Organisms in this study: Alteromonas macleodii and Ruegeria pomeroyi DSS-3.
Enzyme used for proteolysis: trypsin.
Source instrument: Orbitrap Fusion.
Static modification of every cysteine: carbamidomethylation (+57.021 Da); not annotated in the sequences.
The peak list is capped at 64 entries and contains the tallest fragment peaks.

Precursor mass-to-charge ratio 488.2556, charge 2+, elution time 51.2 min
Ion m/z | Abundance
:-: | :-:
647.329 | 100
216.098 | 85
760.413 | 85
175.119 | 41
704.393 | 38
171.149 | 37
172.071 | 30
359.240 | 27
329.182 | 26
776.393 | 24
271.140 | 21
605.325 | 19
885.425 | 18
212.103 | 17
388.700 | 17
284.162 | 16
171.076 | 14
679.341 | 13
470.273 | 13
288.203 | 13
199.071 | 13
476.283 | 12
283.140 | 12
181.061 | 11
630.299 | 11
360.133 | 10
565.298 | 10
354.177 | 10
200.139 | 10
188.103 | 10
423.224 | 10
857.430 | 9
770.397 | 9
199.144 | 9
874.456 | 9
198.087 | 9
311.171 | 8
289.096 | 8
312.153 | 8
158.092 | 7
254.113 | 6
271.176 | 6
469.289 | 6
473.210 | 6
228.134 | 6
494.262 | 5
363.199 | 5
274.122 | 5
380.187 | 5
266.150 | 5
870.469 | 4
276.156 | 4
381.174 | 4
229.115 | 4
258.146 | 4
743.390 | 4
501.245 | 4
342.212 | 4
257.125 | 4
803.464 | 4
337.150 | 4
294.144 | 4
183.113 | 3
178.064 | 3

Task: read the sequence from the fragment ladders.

The precursor's neutral mass is 974.497 Da, given m/z 488.2556 and charge 2+.

y ions, from the C-terminus, starting at water plus a proton (19.018):
y1 175.119: +156.101 = R
y2 288.203: +113.084 = L/I
y3 359.240: +71.037 = A
y5 647.329: +288.089 = maybe C(+57.02) + Q; order not shown
y6 760.413: +113.084 = L/I
y7 874.456: +114.043 = N
What remains between the final y ion and the whole peptide (MH+)? 101.05 = T

b-ion series, N-terminus onward, starting at 1.007 (a proton):
b2 216.098: +215.091 = maybe N + T, or Q + S; order not shown
b3 329.182: +113.084 = L/I

Reading, N- to C-terminus: TNL{288.089}ALR (unresolved stretches are given as masses). L = Leu or Ile.

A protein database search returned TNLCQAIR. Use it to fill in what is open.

C[Carbamidomethyl]Q accounts for the 288.089 gap (calc. 288.089).
Calculated mass 974.497 Da; observed 974.497 Da.

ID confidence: confident
Ions assigned:
158.09,y1-NH3
175.12,y1
188.10,a2
198.09,b2-H2O
199.07,b2-NH3
200.14,int(NL-CO)
216.10,b2
228.13,int(NL)
271.18,y2-NH3
274.12,int(LC)
288.20,y2
289.10,int(CQ)
311.17,b3-H2O
312.15,b3-NH3
329.18,b3
342.21,y3-NH3
359.24,y3
360.13,int(CQA)
469.29,y4-H2O
470.27,y4-NH3
630.30,y5-NH3
647.33,y5
743.39,y6-NH3
760.41,y6
857.43,y7-NH3
874.46,y7
Likely also present: NGVVELTSR (2+, m/z 487.77): b2 172.07, b3 271.14, y3 363.20, y4 476.28, y5 605.33, y6 704.39, y7 803.46